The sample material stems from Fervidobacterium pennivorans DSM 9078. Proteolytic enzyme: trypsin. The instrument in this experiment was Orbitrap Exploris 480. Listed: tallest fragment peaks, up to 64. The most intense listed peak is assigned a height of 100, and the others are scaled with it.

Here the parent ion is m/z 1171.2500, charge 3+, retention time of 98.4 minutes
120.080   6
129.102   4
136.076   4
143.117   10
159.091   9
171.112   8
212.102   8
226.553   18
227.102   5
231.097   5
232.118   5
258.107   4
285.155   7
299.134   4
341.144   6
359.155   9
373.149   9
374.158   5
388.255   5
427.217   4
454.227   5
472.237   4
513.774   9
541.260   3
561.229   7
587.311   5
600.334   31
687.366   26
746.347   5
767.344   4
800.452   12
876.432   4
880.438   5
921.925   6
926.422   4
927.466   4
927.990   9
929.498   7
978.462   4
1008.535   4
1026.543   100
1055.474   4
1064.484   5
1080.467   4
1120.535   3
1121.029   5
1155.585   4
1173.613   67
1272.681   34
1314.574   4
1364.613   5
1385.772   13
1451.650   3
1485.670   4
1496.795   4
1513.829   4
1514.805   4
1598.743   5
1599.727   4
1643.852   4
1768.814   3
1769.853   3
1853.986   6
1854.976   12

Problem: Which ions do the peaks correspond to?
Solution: 120.080 immonium F, 129.102 y1-H2O, 136.076 immonium Y, 143.117 a2, 171.112 b2, 212.102 int(NP), 227.102 int(PE), 231.097 int(TE), 258.107 int(EQ), 285.155 b3, 299.134 int(PNS), 341.144 int(PDQ), 359.155 int(TEQ), 388.255 y3, 427.217 int(PEIS), 454.227 int(PDQI), 472.237 int(LTEQ), 513.774 y9++, 561.229 int(PNSFD), 587.311 y10++, 600.334 y5, 687.366 y6, 800.452 y7, 929.498 y8, 1008.535 y9-H2O, 1026.543 y9, 1055.474 b20-NH3++, 1120.535 b21++, 1121.029 b21++ M+1, 1173.613 y10, 1272.681 y11, 1364.613 b13, 1385.772 y12, 1451.650 b14, 1496.795 y13-NH3, 1513.829 y13, 1768.814 b17

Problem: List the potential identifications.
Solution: GLNPNSFDGKGNYSFGLTEQLVFPEISPDQIK (prob. 99%)

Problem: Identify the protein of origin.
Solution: Large ribosomal subunit protein uL5 (rplE, H9UD85), residues 120 to 151.

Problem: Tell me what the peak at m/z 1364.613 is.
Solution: Assignment for m/z 1364.613: b13, i.e. the first 13 residues (GLNPNSFDGKGNY), charge 1+.

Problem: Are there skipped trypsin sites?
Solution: 1, after K10.

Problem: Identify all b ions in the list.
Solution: b2, b3, b13, b14, b17 and b21.